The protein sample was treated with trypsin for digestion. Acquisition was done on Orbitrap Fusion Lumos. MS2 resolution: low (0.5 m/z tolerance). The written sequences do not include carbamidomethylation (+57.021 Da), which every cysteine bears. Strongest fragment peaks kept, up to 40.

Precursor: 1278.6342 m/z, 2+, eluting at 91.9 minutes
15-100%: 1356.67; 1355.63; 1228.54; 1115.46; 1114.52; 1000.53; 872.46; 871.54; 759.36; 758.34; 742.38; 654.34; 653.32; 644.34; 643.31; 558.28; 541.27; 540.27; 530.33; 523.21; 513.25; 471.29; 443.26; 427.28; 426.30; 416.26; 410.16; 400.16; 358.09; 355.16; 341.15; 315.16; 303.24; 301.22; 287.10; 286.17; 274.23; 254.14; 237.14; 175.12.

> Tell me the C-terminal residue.
It is arginine (R).

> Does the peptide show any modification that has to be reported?
Nope.

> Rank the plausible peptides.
{"ANDGISIAQTTEGALNEINNNLQR": "99%"}

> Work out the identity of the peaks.
y1	175.12
y2-17	286.17
b3	301.22
y2	303.24
b4-17	341.15
b4	358.09
y3	416.26
a5	443.26
b5	471.29
y4	530.33
b6-18	540.27
b6	558.28
a7	643.31
y5	644.34
b7-18	653.32
b8	742.38
y6	758.34
y6 13C	759.36
y7	871.54
y7 13C	872.46
y8	1000.53
y9	1114.52
y9 13C	1115.46
y12	1355.63